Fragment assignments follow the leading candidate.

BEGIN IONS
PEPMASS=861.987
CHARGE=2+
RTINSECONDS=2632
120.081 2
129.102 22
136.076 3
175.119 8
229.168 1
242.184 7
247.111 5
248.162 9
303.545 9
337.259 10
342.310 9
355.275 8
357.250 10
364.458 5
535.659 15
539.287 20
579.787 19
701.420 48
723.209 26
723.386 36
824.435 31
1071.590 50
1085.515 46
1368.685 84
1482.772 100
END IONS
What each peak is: y13 = 1368.685 | b11 = 1071.590 | y6 = 723.386 | y7 = 824.435 | y1-H2O = 129.102 | y4 = 539.287 | b3-H2O = 337.259 | y2 = 248.162 | b3 = 355.275 | b2 = 242.184 | immonium Y = 136.076
Likeliest peptide: LKLESSGALTALYQTK [probable]
Modifications: none | Cleavages seen: 7 of 15 | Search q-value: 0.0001 | Source protein: Uncharacterized protein (CHLRE_01g013700v5, A8HPF4) | Position in protein: 234-249 | Observed mass: 1721.959 Da | Residues the ladder does not order: L1-K2, E4-L9, Y13-Q14, T15-K16

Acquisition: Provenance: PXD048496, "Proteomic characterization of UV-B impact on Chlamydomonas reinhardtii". The sample derives from Chlamydomonas reinhardtii. The sample: material: cells, membrane-enriched pellet; treatment: control (UV-B blocked); time: 16 h; medium: High Salt Medium. The sample was digested using trypsin. What were the spectra measured on? Q Exactive HF.